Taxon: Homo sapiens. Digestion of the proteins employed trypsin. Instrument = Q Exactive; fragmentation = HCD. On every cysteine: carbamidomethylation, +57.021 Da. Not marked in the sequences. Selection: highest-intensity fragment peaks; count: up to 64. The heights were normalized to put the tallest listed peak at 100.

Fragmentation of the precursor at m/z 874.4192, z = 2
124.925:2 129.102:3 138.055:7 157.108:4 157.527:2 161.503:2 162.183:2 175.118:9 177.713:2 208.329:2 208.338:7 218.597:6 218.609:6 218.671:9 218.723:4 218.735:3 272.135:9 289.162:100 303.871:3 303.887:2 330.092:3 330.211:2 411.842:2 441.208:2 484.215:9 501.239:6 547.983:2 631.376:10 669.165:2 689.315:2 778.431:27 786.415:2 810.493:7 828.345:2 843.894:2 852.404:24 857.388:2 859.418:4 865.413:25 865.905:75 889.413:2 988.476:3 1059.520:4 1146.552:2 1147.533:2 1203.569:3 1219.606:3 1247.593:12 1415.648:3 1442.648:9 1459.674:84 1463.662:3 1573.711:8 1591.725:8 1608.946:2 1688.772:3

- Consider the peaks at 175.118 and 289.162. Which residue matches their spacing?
  Difference 114.044, in line with asparagine (N) (residue mass 114.043).

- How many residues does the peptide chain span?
  The peptide is 17 residues long.

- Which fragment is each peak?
  175.12 [y1 +R]; 289.16 [y2 +N]; 501.24 [y4 +PD]; 689.32 [y6 +ST]; 859.42 [y8 +VA]; 1463.66 [y15]; 1591.73 [y16 +Q]; 889.41 [b9]; 988.48 [b10 +V]; 1059.52 [b11 +A]; 1146.55 [b12 +S]; 1247.59 [b13 +T]; 1459.67 [b15 +PD]; 1573.71 [b16 +N]; 157.11 [y1-H2O]; 272.14 [y2-NH3]; 484.22 [y4-NH3]; 1442.65 [b15-NH3]; 1219.61 [a13]; 865.41 [precursor-H2O^2]; 865.91 [precursor-NH3^2]

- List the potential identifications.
    RQSSGSATNVASTPDNR [almost certain]